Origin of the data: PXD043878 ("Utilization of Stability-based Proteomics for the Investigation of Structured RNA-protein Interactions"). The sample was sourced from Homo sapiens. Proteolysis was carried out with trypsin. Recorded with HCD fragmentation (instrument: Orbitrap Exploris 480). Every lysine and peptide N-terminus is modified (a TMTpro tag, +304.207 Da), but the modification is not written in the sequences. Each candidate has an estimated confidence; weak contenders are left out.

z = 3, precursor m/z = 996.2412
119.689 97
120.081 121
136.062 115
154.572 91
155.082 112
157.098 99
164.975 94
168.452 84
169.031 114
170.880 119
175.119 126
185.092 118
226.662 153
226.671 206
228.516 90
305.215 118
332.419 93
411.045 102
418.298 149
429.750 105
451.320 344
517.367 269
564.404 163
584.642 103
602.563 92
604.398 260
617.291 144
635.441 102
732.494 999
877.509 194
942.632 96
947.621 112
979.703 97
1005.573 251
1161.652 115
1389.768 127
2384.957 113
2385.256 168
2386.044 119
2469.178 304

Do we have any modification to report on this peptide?
Nope.

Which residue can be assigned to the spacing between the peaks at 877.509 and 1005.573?
They sit 128.064 apart, and that matches glutamine (Q) (residue mass 128.059).

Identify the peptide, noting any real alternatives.
* IVSWSQVGVEPSIMGIGPIPAIK [very high, 99%]

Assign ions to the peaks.
732.494 = y4 | 451.320 = y1 | 517.367 = b2 | 604.398 = b3 | 1005.573 = b6 | 877.509 = b5 | 564.404 = y2 | 418.298 = b1 | 1389.768 = b10 | 305.215 = intact tag | 185.092 = int. PS | 1161.652 = b8 | 155.082 = int. GP | 635.441 = y3 | 157.098 = int. VG | 942.632 = y6

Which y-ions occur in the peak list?
y1, y2, y3, y4 and y6.

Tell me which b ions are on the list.
b1, b2, b3, b5, b6, b8 and b10.

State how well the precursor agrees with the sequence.
The computed m/z is 996.2480; the error is therefore -6.8 ppm.